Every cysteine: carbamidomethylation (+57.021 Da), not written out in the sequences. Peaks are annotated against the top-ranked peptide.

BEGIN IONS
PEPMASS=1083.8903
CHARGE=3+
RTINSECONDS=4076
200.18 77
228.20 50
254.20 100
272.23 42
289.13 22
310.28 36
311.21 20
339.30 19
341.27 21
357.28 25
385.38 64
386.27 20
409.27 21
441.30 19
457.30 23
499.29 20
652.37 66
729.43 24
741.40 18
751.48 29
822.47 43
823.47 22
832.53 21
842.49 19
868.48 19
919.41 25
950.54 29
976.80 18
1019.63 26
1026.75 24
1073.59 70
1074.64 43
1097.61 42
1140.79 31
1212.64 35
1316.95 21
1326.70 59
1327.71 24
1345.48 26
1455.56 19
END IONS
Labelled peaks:
832.53	y7
919.41	y8 +S
1073.59	y10 +PG
1026.75	y18 2+
1140.79	y20 2+ +ID
822.47	y22 3+ +AL
1316.95	y24 2+ +PA
1345.48	y25 2+ +G
1455.56	y27 2+ +GY
228.20	b2 +NI
341.27	b3 +I
741.40	b15-H2O 2+
200.18	a2
976.80	y17 2+ or y9
1074.64	y10 13C
Candidate: NIIGYGPAALIDVTTEPYCKPGSPGIYNLR, 0.90
Modifications: only the fixed ones | Elemental formula: C147H229N37O44S | Calculated mass: 3248.6540 Da | Cleavages seen: 10 of 29 | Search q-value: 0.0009

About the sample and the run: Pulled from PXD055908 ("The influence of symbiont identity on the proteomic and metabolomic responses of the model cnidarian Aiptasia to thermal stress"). Taxon: Exaiptasia diaphana. The sample: material: host tissue fraction (symbionts removed). For digestion, trypsin was used. MS instrument: Orbitrap Fusion Lumos | fragmentation: HCD. Fragment m/z values are accurate only to about 0.5.